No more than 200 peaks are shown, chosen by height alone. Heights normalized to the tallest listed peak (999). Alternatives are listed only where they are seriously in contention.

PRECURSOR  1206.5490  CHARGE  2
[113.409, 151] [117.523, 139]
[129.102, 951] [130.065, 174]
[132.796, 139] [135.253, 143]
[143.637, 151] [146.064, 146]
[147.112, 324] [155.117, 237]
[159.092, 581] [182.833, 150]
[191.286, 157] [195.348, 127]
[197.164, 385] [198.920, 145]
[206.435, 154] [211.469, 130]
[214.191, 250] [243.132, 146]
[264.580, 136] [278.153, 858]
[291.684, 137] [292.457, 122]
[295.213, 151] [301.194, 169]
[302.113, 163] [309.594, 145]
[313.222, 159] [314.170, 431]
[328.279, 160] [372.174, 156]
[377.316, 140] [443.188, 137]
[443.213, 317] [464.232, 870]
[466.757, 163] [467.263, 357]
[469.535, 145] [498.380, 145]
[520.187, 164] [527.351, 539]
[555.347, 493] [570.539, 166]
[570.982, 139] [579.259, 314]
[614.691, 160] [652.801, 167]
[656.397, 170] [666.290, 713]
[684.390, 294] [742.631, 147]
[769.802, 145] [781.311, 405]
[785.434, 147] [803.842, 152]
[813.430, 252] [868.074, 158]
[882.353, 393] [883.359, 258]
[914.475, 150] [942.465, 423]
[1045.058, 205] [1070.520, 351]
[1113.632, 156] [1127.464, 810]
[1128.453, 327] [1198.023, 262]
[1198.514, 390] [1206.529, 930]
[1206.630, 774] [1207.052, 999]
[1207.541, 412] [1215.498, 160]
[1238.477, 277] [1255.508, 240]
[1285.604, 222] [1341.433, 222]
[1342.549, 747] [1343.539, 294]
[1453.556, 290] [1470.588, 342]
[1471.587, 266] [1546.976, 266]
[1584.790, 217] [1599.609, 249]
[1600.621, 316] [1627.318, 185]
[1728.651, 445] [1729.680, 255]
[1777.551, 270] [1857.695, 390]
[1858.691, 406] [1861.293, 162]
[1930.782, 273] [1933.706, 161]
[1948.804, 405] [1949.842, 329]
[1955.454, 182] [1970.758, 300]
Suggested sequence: KIAELEEEQSQGSTTN(+0.98)SDWMK, confident
Mods: deamidation on N16
Calculated mass: 2411.0799 Da
Matched intensity: 46%
From protein: Microtubule-associated protein 1B (MAP1B, P46821)
Position in protein: 327-347
Taxon: Homo sapiens
Observed mass: 2411.083 Da
Annotated peaks:
129.10,y1-H2O
147.11,y1
159.09,Imm-W
214.19,a2
278.15,y2
295.21,b3-H2O
313.22,b3
314.17,int. IAE
372.17,int. ELE
443.21,int. AELE
464.23,y3
520.19,int. SDWM
527.35,a5
555.35,b5
579.26,y4
656.40,a6
666.29,y5
684.39,b6
781.31,y6
785.43,a7
813.43,b7
882.35,y7
883.36,y7 13C
914.48,a8
942.47,b8
1070.52,b9
1127.46,y10
1198.02,parent-NH3^2
1238.48,y11-NH3
1255.51,y11
1285.60,b11
1342.55,y12
1453.56,y13-NH3
1470.59,y13
1471.59,y13 13C

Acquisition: Sample species: Homo sapiens. Experimental condition: clinical group: histologically normal; time: adult; material: spinal cord; extract: basic reversed-phase peptide fractionation; method: basic reversed-phase fractionation, LTQ Orbitrap Elite; fraction: 20. Peptides were generated by digestion with trypsin. Fragmentation by HCD.